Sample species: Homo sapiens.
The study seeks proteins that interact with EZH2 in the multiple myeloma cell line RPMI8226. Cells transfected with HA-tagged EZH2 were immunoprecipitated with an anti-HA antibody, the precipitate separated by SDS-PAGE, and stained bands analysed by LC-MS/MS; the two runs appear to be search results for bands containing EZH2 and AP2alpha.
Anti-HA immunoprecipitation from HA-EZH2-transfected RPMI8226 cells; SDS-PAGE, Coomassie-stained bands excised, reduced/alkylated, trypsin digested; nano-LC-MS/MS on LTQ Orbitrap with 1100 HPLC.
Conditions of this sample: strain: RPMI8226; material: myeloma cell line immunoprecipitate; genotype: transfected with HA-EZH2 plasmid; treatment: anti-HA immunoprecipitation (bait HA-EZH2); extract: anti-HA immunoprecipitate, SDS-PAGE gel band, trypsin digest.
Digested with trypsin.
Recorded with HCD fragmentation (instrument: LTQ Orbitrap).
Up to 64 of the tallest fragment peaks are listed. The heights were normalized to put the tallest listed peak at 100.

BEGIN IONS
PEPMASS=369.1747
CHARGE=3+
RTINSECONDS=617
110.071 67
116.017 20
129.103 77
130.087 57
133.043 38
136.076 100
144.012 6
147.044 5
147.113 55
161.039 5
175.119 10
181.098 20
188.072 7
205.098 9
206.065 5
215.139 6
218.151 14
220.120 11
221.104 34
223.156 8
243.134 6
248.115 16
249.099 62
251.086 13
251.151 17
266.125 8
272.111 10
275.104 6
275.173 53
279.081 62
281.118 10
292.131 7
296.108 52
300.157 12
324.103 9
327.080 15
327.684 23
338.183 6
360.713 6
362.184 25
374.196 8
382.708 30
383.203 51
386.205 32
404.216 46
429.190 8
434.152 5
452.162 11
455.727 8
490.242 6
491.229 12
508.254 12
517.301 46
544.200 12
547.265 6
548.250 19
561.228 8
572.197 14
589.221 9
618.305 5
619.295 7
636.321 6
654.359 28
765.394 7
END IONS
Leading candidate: C[+57.0215]YQHLEGAK
Confidence: high, 99%
Monoisotopic mass: 1104.5022 Da; Backbone bonds with an ion: 7 of 8; Protein: Histone-lysine N-methyltransferase EZH2 (EZH2, Q15910); Location: 324-332; Precursor neutral mass: 1104.502 Da; Termini: one end was not made by the enzyme; Residues the ladder does not order: C1-Y2
Annotated peaks:
136.076	Y immonium
129.103	y1-H2O
110.071	H immonium
130.087	y1-NH3
147.113	y1
275.173	y3
296.108	a2
383.203	y7-NH3(2+)
404.216	y4
517.301	y5
133.043	a1
386.205	y4-H2O
382.708	y7-H2O(2+)
654.359	y6
327.684	y6(2+)
251.151	int HL
572.197	b4-NH3
218.151	y2
508.254	int QHLE
300.157	int LEG
452.162	b3
589.221	b4
324.103	b2
561.228	a4
266.125	int QH
429.190	int YQH
223.156	int HL-CO
292.131	int YQ
765.394	y7-NH3
243.134	int LE
215.139	int LE-CO
434.152	b3-H2O